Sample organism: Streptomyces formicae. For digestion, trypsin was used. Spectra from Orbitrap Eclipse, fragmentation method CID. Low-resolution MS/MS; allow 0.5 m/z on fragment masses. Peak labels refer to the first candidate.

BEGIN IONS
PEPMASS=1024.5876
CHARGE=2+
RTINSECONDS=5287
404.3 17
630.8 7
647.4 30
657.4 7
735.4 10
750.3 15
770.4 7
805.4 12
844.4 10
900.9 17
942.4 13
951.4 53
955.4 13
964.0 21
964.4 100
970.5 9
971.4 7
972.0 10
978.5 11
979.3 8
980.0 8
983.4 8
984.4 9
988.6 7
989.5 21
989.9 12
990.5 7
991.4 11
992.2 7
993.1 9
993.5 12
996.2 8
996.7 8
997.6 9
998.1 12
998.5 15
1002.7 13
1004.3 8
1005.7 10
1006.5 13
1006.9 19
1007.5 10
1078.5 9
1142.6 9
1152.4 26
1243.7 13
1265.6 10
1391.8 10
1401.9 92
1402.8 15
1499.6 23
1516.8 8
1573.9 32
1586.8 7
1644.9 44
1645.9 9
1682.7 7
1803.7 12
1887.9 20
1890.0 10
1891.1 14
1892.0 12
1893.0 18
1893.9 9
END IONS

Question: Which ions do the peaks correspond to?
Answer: 657.4 [y_6], 770.4 [y_7], 970.5 [y_9], 1142.6 [y_11], 1243.7 [y_12], 1401.9 [y_14], 1516.8 [y_15], 1573.9 [y_16], 1644.9 [y_17], 404.3 [b_1], 647.4 [b_4], 805.4 [b_6], 1078.5 [b_9], 1391.8 [b_12], 989.5 [b_8-H2O], 1402.8 [y_14 13C], 1645.9 [y_17 13C]

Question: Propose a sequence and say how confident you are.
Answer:
* [+304.2071]-VAGDGTTTATVLAQALVR (0.99)

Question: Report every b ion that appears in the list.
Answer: b1, b4, b6, b9 and b12.